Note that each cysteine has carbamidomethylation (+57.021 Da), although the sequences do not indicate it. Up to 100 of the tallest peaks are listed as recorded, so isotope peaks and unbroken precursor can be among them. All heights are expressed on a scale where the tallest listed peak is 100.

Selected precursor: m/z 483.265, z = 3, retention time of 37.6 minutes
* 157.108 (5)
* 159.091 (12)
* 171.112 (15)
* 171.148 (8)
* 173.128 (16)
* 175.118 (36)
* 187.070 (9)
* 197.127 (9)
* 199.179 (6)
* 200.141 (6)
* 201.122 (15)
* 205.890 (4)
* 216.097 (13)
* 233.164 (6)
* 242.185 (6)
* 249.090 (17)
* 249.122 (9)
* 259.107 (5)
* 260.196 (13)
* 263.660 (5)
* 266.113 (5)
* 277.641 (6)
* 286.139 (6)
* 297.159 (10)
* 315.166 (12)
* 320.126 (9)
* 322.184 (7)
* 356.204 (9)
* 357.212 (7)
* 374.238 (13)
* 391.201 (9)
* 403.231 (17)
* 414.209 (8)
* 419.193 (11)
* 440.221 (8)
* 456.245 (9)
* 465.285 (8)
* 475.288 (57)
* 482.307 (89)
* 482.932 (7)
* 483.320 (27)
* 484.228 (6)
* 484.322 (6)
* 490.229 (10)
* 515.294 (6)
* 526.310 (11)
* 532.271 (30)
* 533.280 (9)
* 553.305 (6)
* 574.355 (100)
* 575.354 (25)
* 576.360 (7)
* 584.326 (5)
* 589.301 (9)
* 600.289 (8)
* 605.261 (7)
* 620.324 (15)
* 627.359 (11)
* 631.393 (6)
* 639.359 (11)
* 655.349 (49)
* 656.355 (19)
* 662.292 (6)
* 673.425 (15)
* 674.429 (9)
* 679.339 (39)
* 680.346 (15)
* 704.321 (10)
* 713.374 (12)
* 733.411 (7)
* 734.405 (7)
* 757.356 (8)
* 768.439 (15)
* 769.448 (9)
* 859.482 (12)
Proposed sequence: GITM[Oxidation]AVDAVVTNLK - firm
Mods: oxidation on M4 | Chemical formula: C62H110N16O21S | Theoretical neutral mass: 1446.7752 Da | Intensity explained: 34% | Residues whose order the peaks leave open: G1-I2, T3-M4, L13-K14
Ions assigned: 171.112 [b2], 242.185 [y2-H2O], 260.196 [y2], 286.139 [internal AVD], 315.166 [internal VTN], 320.126 [internal TM[Oxidation]A], 357.212 [y3-NH3], 374.238 [y3], 391.201 [a4], 419.193 [b4], 475.288 [y4], 490.229 [b5], 515.294 [y10^2], 574.355 [y5], 575.354 [y5 M+1], 576.360 [y5 M+2], 589.301 [b6], 673.425 [y6], 674.429 [y6 M+1], 704.321 [b7], 757.356 [b8-H2O], 859.482 [y8]
Probably mixed in: RAQLGEIFELDR [z=3] - 175.118 [y1], 356.204 [b3], 403.231 [y3], 526.310 [b5], 532.271 [y4], 655.349 [b6], 679.339 [y5], 768.439 [b7]

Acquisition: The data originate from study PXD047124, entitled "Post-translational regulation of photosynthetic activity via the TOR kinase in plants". Sample species: Nicotiana benthamiana. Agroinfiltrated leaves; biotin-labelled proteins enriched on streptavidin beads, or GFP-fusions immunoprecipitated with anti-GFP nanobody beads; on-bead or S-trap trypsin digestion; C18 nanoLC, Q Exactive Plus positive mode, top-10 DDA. Sample details: material: leaf; treatment: biotin labelling; time: 2 h; extract: streptavidin enrichment of biotinylated proteins. Protein digestion was performed with trypsin. Fragmentation method: HCD.